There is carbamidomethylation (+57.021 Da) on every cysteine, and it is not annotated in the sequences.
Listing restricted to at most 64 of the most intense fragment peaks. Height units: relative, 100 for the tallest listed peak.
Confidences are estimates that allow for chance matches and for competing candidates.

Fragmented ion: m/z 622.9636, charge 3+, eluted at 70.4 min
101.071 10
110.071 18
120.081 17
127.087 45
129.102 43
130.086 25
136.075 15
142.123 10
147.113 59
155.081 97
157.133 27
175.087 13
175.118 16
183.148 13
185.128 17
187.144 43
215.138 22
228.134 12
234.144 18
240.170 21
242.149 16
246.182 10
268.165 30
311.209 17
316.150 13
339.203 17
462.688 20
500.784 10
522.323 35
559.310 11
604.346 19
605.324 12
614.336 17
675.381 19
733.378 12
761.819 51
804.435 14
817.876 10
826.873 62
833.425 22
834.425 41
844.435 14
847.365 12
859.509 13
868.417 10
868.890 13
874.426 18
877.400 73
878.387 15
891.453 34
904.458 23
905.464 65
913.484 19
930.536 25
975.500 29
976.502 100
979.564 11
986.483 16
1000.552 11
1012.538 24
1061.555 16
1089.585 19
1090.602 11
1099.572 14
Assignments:
147.113	y1
246.182	y2
844.435	y8
826.873	y15++
877.400	y16++
215.138	b2
129.102	y1-H2O
130.086	y1-NH3
817.876	y15-H2O++
868.890	y16-NH3++
187.144	a2
101.071	immonium Q
First choice: ITSVNNQEVASPEDVVK + a calcium ion in place of two protons (+37.947 Da) (site open) (low, 40%)

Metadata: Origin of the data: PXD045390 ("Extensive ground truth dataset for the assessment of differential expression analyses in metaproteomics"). Cleavage enzyme: trypsin. The measurements used Orbitrap Exploris 480 as the mass spectrometer and HCD for fragmentation.